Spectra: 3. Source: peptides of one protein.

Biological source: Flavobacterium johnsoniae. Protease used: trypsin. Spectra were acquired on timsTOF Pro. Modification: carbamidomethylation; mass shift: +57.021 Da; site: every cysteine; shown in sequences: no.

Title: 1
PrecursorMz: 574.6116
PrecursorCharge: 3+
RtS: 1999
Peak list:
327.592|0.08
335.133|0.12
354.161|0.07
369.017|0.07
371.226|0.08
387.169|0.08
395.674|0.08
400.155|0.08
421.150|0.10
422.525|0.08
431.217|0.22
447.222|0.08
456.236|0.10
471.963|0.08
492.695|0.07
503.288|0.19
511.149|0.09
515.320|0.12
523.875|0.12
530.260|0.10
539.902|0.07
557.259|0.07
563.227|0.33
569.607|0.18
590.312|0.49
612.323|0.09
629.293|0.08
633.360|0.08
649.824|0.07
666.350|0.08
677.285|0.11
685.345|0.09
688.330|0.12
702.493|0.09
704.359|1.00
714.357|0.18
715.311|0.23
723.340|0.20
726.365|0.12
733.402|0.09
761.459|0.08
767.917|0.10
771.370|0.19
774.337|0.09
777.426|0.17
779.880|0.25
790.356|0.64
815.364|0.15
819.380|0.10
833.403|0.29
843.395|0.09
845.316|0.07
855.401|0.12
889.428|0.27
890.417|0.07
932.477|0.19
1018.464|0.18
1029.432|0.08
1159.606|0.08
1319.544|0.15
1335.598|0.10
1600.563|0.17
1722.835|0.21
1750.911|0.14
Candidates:
#1 YDFHINVENSDLQK	99%
Fragment annotation:
y3-NH3+	371.226
b6-NH3++	387.169
b6++	395.674
y4+	503.288
b4+	563.227
y5+	590.312
y6+	704.359
b12-H2O++	715.311
y13-NH3++	771.370
y13++	779.880
b6+	790.356
y7+	833.403
b7+	889.428
y8+	932.477
b8+	1018.464
y10+	1159.606

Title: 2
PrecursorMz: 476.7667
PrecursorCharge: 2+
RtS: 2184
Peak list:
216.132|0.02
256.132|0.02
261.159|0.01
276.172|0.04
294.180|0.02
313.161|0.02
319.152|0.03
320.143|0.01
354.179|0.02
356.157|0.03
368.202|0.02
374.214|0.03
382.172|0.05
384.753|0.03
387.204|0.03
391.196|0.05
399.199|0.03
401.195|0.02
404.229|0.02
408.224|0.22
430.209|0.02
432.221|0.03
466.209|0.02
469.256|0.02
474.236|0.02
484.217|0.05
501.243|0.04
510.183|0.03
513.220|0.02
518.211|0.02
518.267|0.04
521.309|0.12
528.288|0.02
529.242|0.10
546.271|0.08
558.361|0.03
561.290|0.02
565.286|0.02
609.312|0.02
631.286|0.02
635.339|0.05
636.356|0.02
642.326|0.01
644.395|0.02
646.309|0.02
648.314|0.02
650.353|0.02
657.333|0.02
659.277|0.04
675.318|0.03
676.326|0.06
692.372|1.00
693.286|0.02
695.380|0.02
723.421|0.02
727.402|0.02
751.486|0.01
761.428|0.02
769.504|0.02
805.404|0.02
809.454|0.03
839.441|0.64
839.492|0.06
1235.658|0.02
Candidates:
#1 IFGNINFK	99%
Fragment annotation:
b2+	261.159
y2-H2O+	276.172
y2+	294.180
y3-NH3+	391.196
GNIN internal	399.199
a4+	404.229
y3+	408.224
b4+	432.221
y4+	521.309
b5-NH3+	528.288
b6-NH3+	642.326
y6+	692.372
y7+	839.441

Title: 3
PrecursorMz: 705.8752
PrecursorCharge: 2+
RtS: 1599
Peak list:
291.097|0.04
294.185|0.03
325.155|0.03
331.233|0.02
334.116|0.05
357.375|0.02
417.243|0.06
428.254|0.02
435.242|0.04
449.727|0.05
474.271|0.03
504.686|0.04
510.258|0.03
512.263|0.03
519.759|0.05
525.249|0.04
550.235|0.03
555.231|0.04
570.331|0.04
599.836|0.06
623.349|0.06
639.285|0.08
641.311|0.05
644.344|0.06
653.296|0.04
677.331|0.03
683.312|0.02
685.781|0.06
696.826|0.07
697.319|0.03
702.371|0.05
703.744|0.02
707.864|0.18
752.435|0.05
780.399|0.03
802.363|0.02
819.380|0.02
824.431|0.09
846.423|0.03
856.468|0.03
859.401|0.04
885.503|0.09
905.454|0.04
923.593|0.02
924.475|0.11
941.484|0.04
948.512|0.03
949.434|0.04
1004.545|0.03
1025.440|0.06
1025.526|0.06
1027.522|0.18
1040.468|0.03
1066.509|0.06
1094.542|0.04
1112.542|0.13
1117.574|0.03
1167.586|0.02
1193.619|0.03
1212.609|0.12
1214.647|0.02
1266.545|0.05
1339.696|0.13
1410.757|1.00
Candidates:
#1 AKVSTTALETDFK	99%
Fragment annotation:
y2+	294.185
y4+	510.258
b6-H2O+	570.331
y8+	924.475
y9+	1025.526
y10-H2O+	1094.542
y10+	1112.542
b11+	1117.574
y11-H2O+	1193.619
y12+	1339.696
p+	1410.757

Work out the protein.
Translocation and assembly module TamB C-terminal domain-containing protein (SAMN05444388_10262, A0A1M5IEC4).

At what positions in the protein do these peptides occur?
IFGNINFK (296-303), AKVSTTALETDFK (357-369), YDFHINVENSDLQK (493-506).

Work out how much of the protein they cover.
Residues covered: 35; residues in the protein: 1494; coverage: 2%.